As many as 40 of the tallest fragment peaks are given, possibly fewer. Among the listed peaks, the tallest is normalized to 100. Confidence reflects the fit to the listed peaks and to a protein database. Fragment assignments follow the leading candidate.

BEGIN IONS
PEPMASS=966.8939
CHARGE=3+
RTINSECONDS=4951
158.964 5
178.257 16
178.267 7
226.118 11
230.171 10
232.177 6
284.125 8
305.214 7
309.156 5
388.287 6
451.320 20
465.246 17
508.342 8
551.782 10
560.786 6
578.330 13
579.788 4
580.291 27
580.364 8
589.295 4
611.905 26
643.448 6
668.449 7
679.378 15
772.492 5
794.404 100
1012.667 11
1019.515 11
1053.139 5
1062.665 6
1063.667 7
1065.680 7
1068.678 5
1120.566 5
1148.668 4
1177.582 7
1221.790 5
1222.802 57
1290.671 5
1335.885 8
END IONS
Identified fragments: 226.12: internal-PQ | 305.21: intact tag | 451.32: y1 | 465.25: b1 | 578.33: b2 | 580.36: y2 | 611.91: y5++ | 643.45: internal-PLK[TMTpro] | 668.45: y6++ | 679.38: b3 | 772.49: internal-PLK[TMTpro]E | 794.40: b4 | 1012.67: y3 | 1019.52: b6 | 1053.14: y13++ | 1120.57: b7 | 1177.58: b8 | 1222.80: y5 | 1290.67: b9 | 1335.89: y6
Leading candidate: [TMTpro]-C[Carbamidomethyl]ITDPQTGLC[Carbamidomethyl]LLPLK[TMTpro]EK[TMTpro]
Certainty: 99%
Monoisotopic mass: 2897.6540 Da
Matched intensity: 69%
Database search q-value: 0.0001
From protein: Plectin (Plec, Q9QXS1)
Protein positions: 4252-4268
Stretches of unproven order: P5-Q6, C10-L11, P13-L14

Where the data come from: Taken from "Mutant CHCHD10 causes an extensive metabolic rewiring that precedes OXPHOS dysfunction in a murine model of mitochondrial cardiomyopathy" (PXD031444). Source species: Mus musculus. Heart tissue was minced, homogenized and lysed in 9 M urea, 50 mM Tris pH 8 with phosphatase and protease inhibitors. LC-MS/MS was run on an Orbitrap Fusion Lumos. Sample conditions: material: heart. Digest: trypsin. MS instrument: Orbitrap Fusion Lumos | fragmentation: HCD.